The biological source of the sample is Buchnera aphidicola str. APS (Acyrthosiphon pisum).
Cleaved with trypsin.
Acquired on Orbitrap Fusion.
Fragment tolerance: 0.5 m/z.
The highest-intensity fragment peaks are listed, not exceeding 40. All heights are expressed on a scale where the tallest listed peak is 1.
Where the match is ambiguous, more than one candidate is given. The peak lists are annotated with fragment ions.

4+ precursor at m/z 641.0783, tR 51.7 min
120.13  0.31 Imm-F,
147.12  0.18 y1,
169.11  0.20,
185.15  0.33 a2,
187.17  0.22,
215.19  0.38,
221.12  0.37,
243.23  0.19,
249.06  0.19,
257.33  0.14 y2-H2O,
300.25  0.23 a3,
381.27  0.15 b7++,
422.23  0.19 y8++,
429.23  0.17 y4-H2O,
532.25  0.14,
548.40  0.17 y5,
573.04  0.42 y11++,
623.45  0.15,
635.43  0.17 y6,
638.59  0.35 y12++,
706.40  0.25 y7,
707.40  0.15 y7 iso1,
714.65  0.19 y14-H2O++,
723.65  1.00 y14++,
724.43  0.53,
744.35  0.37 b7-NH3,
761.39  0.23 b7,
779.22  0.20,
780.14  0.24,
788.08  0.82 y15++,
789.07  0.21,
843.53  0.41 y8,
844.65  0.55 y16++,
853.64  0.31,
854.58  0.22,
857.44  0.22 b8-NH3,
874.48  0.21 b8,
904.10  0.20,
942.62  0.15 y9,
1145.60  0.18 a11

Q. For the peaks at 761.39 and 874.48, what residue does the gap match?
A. With a residue mass of 113.08, leucine or isoleucine (L/I) matches the gap of 113.09.

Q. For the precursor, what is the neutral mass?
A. Computed: 2560.284 Da. Method: (m/z − 1.00728) × 4.

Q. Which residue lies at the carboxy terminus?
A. Lysine (K)

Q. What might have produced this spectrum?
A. VIDDNFGIIEGLMTTVHASTATQK
Match probability: 0.98
Also possible: none

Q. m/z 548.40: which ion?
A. Ion y5 is the peak at m/z 548.40: the last 5 residues (TATQK), charge 1+.

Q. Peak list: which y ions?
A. y1, y5, y6, y7, y8, y9, y11, y12, y14, y15 and y16.

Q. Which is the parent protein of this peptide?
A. Glyceraldehyde-3-phosphate dehydrogenase (gapA, P57384), residues 161 to 184.